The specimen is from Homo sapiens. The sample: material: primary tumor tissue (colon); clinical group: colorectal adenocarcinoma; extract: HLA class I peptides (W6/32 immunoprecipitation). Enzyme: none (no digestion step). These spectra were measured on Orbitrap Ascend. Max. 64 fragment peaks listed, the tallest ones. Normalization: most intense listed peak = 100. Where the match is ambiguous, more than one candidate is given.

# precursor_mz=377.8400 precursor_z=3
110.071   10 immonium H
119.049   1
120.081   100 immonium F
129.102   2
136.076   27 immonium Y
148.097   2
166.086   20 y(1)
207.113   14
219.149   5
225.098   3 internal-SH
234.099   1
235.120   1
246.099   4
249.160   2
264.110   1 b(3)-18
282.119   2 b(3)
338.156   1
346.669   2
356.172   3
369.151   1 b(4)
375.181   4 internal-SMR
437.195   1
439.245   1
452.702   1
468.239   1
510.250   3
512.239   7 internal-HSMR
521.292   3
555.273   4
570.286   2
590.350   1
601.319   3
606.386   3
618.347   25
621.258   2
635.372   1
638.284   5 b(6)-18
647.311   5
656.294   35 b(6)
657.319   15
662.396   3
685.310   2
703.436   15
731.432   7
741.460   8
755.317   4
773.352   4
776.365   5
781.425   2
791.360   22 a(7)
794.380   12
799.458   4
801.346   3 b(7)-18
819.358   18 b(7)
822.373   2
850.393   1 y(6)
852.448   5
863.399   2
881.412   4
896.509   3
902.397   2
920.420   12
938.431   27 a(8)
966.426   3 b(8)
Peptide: GSHSMRYFF, secure
Modifications: none
Formula: C52H70N14O13S
Error: +1.3 ppm
Protein's organism: Homo sapiens
Precursor neutral mass: 1130.498 Da